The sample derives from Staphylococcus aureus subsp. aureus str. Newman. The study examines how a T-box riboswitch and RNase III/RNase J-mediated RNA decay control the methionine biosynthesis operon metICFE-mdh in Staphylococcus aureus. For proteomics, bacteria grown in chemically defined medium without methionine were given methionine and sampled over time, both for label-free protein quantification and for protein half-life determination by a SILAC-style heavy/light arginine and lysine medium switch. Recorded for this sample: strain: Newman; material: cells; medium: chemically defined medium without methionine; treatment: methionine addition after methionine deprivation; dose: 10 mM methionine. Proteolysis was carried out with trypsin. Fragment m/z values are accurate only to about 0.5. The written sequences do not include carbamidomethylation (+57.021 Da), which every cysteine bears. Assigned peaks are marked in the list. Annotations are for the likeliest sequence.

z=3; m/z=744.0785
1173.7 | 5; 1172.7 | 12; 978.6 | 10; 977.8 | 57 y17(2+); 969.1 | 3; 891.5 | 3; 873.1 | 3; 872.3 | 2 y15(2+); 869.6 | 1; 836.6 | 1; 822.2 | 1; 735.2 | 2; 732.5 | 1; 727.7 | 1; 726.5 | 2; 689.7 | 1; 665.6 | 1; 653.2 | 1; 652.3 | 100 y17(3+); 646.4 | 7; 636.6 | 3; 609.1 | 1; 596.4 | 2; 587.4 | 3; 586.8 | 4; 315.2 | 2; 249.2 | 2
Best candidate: YIPLTEK[Label:13C(6)15N(2)]DK[Label:13C(6)15N(2)]QEMLQTIGAK[Label:13C(6)15N(2)]
Posterior probability: 85%
Close rivals: none
Modified residues: a heavy SILAC label on K7, a heavy SILAC label on K9 and a heavy SILAC label on K19; Bonds covered: 2 of 18; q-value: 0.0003; Protein match: Probable glycine dehydrogenase (decarboxylating) subunit 1 (gcvPA, P64217); Residues: 5-23; Residues the ladder does not order: Y1-I2, P3-L4, T5-K19